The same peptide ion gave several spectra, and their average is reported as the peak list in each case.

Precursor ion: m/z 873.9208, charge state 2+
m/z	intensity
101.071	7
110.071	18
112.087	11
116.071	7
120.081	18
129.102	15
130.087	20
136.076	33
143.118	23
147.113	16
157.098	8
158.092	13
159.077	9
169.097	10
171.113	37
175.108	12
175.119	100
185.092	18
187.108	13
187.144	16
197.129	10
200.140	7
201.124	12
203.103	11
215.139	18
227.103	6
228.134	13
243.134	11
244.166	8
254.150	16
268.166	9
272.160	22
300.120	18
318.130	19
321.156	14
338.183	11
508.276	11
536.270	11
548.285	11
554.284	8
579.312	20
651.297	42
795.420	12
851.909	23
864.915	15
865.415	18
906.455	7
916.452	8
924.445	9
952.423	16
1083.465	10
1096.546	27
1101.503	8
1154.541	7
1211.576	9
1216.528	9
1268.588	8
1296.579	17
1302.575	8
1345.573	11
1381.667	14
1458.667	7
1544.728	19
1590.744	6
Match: VATLEDATEMVNLYR plus a sodium ion in place of a proton (+21.982 Da), site not determined
Confidence: 99%
Protein match: 2-oxoglutarate dehydrogenase E1 component (sucA, P0AFG3)
Protein positions: 496-510
Matched peaks: imm(R-NH3) at 112.087, imm(Y) at 136.076, a2 at 143.118, y1-NH3 at 158.092, b2 at 171.113, y1 at 175.119, int(TL-CO) at 187.144, int(TL-H2O) at 197.129, int(NL-CO) at 200.140, int(TL) at 215.139, int(NL) at 228.134, a3 at 244.166, b3-H2O at 254.150, b3 at 272.160, y2-NH3 at 321.156, y2 at 338.183, a5 at 508.276, b5 at 536.270, y4-NH3 at 548.285, b6 at 651.297, y6 at 795.420, precursor-H2O^2+ at 864.915, precursor-NH3^2+ at 865.415, y7-H2O at 906.455, b9 at 952.423, b10 at 1083.465, y9 at 1096.546, y10 at 1211.576, a12 at 1268.588, b12 at 1296.579, y11-NH3 at 1345.573, y12-NH3 at 1458.667

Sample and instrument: In terms of species, the sample is from Escherichia coli. Note that fragmentation was by HCD.